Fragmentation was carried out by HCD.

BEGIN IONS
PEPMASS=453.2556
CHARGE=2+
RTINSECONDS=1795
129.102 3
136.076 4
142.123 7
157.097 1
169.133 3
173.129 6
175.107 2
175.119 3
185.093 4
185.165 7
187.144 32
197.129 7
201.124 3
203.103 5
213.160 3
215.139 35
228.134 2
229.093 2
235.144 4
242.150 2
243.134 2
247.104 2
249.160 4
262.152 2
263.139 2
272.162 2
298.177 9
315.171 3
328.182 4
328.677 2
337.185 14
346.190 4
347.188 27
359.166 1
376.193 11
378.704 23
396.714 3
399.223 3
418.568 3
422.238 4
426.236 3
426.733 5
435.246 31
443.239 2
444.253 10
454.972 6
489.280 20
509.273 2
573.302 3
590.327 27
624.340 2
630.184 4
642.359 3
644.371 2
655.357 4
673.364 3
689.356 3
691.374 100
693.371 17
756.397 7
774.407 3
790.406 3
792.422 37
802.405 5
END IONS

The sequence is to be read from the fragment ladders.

The 2+ precursor ion, m/z 453.2556, has neutral mass 904.497 Da.

Reading from the C-terminal end, the y series starts at water plus a proton (19.018):
y1 175.119: +156.101 = R
y2 262.152: +87.033 = S
y3 376.193: +114.041 = N
y4 489.280: +113.087 = L/I
y5 590.327: +101.047 = T
y6 691.374: +101.047 = T
y7 792.422: +101.048 = T
From the end of the y ladder to the whole peptide (MH+): 113.08 = L/I

The peptide in the match is ITTTLNSR, at 904.498 Da by calculation. Caveat: nothing in these steps tells L from I.

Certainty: very strong, 99%
Peak identities:
* 175.107 = int. TT-CO
* 175.119 = y1
* 185.093 = int. TT-H2O
* 187.144 = a2
* 197.129 = b2-H2O
* 203.103 = int. TT
* 215.139 = b2
* 228.134 = int. LN
* 262.152 = y2
* 298.177 = b3-H2O
* 337.185 = y6-H2O^2+
* 346.190 = y6^2+
* 359.166 = y3-NH3
* 376.193 = y3
* 396.714 = y7^2+
* 399.223 = b4-H2O
* 444.253 = prec-H2O^2+
* 489.280 = y4
* 573.302 = y5-NH3
* 590.327 = y5
* 673.364 = y6-H2O
* 691.374 = y6
* 774.407 = y7-H2O
* 792.422 = y7